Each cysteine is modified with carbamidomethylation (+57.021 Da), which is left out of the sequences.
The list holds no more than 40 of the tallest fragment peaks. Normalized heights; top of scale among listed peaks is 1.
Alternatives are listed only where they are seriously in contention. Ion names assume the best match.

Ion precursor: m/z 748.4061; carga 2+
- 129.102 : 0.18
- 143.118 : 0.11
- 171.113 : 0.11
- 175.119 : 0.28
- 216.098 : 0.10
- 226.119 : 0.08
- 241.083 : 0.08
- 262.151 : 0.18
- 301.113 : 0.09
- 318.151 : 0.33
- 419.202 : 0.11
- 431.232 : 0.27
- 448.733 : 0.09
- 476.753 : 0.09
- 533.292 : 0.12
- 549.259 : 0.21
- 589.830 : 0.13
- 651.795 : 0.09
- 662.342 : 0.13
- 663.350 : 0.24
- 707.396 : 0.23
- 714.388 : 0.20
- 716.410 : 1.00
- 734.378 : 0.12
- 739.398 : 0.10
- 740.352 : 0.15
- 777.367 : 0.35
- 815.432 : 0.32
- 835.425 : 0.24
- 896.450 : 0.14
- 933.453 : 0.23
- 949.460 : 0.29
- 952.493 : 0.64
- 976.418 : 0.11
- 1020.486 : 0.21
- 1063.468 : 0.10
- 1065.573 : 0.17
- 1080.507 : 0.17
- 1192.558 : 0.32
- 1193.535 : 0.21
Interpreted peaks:
175.119  y1+
262.151  y2+
714.388  y6+
815.432  y7+
952.493  y8+
476.753  y8++
1065.573  y9+
533.292  y9++
589.830  y10++
663.350  y11++
171.113  b2+
318.151  b3+
431.232  b4+
143.118  a2+
716.410  precursor-CH4SO++
739.398  precursor-H2O++
Likeliest peptide: AVM[+15.9949]LLHTHTITSR
Assignment confidence: 0.99
Other contenders: nothing close
Precursor error: -0.0 ppm; From protein: Stalled ribosome sensor GCN1 (GCN1, Q92616); Protein positions: 950-962; Measured neutral mass: 1494.798 Da; Order not fixed by the main ion series: A1-V2, H8-T11

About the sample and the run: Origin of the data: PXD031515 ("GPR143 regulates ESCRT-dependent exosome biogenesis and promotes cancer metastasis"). Organism(s): Homo sapiens. The instrument used was Q Exactive.